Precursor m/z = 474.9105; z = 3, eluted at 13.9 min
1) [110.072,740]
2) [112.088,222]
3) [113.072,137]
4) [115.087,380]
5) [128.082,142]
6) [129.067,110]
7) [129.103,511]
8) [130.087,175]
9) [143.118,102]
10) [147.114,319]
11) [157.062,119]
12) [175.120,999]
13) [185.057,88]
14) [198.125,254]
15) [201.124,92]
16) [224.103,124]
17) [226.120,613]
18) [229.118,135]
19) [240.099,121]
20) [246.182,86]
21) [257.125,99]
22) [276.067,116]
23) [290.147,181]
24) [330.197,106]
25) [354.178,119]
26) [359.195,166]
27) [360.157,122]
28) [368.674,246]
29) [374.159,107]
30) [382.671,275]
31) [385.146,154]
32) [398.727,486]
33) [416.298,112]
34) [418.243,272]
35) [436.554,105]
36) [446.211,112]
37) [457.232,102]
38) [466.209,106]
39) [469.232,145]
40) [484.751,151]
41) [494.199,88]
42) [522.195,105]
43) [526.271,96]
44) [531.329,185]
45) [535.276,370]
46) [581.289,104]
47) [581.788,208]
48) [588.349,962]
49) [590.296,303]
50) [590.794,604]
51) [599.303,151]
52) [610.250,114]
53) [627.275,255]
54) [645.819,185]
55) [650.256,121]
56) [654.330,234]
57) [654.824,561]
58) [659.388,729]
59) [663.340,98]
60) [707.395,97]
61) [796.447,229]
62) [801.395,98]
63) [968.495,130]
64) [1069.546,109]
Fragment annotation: 175.12 y1 | 290.15 y2 | 418.24 y3 | 531.33 y4 | 588.35 y5 | 659.39 y6 | 330.20 y6(2+) | 796.45 y7 | 398.73 y7(2+) | 968.50 y9 | 484.75 y9(2+) | 1069.55 y10 | 535.28 y10(2+) | 599.30 y11(2+) | 663.34 y12(2+) | 226.12 b2 | 354.18 b3 | 627.28 b6 | 382.67 b7(2+) | 526.27 y10-18(2+) | 590.30 y11-18(2+) | 590.79 y11-17(2+) | 654.33 y12-18(2+) | 654.82 y12-17(2+) | 610.25 b6-17 | 374.16 b7-17(2+) | 198.13 a2 | 469.23 parent-17(3+) | 129.07 int. AG | 257.13 int. QQ | 110.07 imm H | 112.09 imm R-17
Ranked matches:
  PQQTGDHAGIKDR 0.99
Formula: C58H95N21O21 | Share of listed intensity explained: 67% | Cleavages seen: 11 of 12 | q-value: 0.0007 | Protein: Stimulator of interferon genes protein (STING1, Q86WV6) | Organism: Homo sapiens | Observed mass: 1421.710 Da | Cleavage: one end was not made by the enzyme

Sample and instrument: The material is from Homo sapiens. The protein sample was treated with trypsin for digestion. Recorded with HCD fragmentation (instrument: Q Exactive).